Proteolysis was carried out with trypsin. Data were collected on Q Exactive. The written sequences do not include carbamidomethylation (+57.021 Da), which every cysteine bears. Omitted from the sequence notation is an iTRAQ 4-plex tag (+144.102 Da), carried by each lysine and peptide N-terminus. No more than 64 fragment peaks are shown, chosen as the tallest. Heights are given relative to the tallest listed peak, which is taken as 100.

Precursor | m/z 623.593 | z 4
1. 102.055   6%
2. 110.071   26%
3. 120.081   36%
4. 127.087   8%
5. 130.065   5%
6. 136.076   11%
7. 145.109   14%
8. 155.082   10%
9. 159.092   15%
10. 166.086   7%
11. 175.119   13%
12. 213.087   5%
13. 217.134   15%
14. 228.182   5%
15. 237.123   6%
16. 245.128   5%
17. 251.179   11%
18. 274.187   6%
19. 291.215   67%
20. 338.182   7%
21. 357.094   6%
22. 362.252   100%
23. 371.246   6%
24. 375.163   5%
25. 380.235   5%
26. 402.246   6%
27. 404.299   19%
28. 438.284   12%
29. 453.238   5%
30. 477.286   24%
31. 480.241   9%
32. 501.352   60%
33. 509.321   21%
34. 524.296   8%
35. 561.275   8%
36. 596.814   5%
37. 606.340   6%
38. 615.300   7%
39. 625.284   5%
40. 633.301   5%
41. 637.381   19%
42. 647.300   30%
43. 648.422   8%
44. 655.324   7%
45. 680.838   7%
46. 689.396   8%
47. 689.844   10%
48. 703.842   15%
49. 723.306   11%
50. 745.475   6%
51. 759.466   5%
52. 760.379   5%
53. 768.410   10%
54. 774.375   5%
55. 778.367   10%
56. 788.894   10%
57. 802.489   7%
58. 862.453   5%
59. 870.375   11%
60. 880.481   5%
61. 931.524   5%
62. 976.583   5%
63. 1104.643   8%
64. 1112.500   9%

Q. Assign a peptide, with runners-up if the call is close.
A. M[Oxidation]TVYLHSEN[Deamidated]GILGLGPFPLK
Confidence: fairly confident

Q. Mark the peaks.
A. {"291.215": "y1", "404.299": "y2", "501.352": "y3", "251.179": "y3^2", "648.422": "y4", "745.475": "y5", "802.489": "y6", "655.324": "b4", "768.410": "b5", "453.238": "b6^2", "561.275": "b8^2", "647.300": "b10^2", "703.842": "b11^2", "760.379": "b12^2", "788.894": "b13^2", "274.187": "y1-17", "127.087": "internal GP-28", "155.082": "internal GP", "217.134": "internal PF-28", "245.128": "internal PF", "338.182": "internal LHS", "102.055": "Imm-E", "110.071": "Imm-H", "120.081": "Imm-F", "136.076": "Imm-Y", "145.109": "tag ion"}